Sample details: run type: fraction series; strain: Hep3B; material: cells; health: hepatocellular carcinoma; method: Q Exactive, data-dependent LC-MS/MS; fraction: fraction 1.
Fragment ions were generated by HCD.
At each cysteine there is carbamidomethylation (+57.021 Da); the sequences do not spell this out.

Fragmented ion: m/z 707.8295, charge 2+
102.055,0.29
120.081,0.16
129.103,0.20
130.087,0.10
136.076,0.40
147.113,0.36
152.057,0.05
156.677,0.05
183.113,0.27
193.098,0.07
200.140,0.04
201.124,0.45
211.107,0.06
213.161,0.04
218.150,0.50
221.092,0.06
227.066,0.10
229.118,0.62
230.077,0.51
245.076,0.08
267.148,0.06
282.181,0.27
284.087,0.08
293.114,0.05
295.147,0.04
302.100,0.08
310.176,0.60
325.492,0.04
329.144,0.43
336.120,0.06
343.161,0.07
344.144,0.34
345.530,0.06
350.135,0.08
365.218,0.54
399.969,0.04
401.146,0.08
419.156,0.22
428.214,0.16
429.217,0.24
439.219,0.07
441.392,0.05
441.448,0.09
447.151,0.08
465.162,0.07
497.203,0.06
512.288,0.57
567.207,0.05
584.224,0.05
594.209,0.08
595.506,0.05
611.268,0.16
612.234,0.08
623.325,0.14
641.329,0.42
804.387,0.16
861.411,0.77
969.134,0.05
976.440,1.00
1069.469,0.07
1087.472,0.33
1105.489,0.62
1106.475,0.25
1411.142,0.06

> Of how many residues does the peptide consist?
It contains 12 residues.

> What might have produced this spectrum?
[Gln->pyro-Glu]-QVVEDGYEFFAK
Reliability: 0.99
Alternative assignments: none in contention

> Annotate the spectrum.
y8 at 976.440 | y7 at 861.411 | VE internal at 229.118 | y9 at 1105.489 | b3 at 310.176 | y4 at 512.288 | y3 at 365.218 | y2 at 218.150 | y2-NH3 at 201.124 | y5 at 641.329 | imm(Y) at 136.076 | y1 at 147.113 | VED internal at 344.144 | y9-H2O at 1087.472 | imm(E) at 102.055 | a3 at 282.181 | a2 at 183.113 | y1-H2O at 129.103 | y6 at 804.387 | b6 at 611.268 | imm(F) at 120.081 | y5-H2O at 623.325 | ED-H2O internal at 227.066 | y1-NH3 at 130.087 | EDG-H2O internal at 284.087 | EDG internal at 302.100 | ED internal at 245.076 | GYE internal at 350.135 | b2-H2O at 193.098 | EDGY internal at 465.162 | b4 at 439.219 | b2 at 211.107 | DGY internal at 336.120 | GY internal at 221.092 | GYEF internal at 497.203 | FF-CO internal at 267.148 | YE internal at 293.114 | y2-H2O at 200.140 | FF internal at 295.147

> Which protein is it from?
Serine/threonine-protein phosphatase PP1-alpha catalytic subunit (PPP1CA, P62136), residues 249 to 260; number of other genes with the same peptide: 2.